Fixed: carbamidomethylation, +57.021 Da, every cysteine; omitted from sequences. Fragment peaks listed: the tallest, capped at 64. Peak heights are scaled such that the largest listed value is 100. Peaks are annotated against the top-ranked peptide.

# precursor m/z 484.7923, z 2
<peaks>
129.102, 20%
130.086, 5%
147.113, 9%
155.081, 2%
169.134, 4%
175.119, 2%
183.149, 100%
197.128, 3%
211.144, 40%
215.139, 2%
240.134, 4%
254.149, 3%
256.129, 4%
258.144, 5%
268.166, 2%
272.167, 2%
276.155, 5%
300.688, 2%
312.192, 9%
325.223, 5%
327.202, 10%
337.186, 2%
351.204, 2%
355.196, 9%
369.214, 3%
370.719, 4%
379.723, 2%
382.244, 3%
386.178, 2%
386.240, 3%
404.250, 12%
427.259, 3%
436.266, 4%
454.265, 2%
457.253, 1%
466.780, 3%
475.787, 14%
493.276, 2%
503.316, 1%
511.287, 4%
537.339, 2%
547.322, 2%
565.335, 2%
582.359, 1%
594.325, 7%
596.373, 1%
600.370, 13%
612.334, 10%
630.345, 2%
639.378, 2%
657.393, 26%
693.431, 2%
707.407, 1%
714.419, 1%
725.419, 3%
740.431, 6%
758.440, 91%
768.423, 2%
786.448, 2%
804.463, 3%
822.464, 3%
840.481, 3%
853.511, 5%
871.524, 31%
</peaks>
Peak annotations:
147.113 y1
276.155 y2
404.250 y3
630.345 y5
758.440 y6
379.723 y6++
871.524 y7
436.266 y7++
211.144 b2
565.335 b5
693.431 b6
822.464 b7
129.102 y1-H2O
130.086 y1-NH3
258.144 y2-H2O
386.240 y3-H2O
612.334 y5-H2O
740.431 y6-H2O
370.719 y6-H2O++
853.511 y7-H2O
427.259 y7-H2O++
547.322 b5-H2O
804.463 b7-H2O
183.149 a2
537.339 a5
475.787 p-H2O++
337.186 int. KEP-H2O
355.196 int. KEP
Putative peptide: PIKEPKEK, more likely than not; or IPKEPKEK, less likely
The peaks leave doubt about the order of one residue pair.
Observed mass: 967.570 Da

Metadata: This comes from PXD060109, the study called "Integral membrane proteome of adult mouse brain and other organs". The sample derives from Mus musculus. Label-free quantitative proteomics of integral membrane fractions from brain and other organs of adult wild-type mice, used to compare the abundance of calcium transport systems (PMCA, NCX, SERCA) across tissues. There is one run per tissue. Conditions of this sample: genotype: wild type; material: skeletal muscle; extract: integral membrane fraction (carbonate-extracted); time: adult. Protease for the digest: trypsin.